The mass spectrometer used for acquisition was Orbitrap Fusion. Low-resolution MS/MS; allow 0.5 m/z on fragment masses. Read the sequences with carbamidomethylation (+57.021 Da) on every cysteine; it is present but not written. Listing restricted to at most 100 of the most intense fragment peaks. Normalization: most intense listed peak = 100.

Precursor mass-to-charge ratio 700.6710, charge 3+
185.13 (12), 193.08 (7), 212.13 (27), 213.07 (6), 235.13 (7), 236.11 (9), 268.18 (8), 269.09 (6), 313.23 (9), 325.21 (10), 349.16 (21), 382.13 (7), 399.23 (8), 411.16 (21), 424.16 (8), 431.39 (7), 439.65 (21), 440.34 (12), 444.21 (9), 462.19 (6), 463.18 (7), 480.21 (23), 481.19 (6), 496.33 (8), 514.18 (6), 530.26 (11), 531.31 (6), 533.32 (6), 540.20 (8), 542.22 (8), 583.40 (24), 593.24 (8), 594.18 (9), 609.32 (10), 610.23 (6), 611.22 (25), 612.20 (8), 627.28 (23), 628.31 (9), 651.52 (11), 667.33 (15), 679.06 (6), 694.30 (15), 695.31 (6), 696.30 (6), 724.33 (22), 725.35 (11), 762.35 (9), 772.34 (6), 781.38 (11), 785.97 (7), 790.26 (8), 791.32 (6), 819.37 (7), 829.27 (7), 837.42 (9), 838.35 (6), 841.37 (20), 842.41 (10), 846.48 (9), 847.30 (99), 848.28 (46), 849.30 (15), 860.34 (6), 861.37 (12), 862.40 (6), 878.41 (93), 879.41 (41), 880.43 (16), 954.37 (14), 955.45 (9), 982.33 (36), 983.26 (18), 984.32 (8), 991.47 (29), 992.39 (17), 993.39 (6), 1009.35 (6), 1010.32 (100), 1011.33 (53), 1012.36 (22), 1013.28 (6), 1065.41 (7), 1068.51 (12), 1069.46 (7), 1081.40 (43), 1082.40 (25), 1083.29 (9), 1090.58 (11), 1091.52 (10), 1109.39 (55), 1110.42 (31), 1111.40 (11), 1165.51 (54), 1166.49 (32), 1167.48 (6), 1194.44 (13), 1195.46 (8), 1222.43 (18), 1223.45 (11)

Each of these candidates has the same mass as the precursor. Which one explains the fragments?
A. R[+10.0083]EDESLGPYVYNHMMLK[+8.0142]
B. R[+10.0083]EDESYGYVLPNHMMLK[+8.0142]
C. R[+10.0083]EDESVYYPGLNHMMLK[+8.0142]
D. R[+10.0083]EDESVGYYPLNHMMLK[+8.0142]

(B)
Ion types: b and y; matched: 9 for A, 21 for B, 9 for C and 12 for D.

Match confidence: 0.99
Matched peaks:
1010.32,b8
847.30,b7
878.41,y7
1109.39,b9
1011.33,b8+i
848.28,b7+i
879.41,y7+i
1110.42,b9+i
991.47,y8
627.28,b5 or y10(2+)
439.65,y7(2+)
411.16,b3
1222.43,b10
667.33,y5
861.37,y7-17
781.38,y6
530.26,y4
1223.45,b10+i
1090.58,y9
540.20,b4
399.23,y3
790.26,b6
268.18,y2
424.16,b7(2+)
496.33,y8(2+)
785.97,b13(2+)
829.27,b7-18
860.34,y7-18
862.40,y7-17+i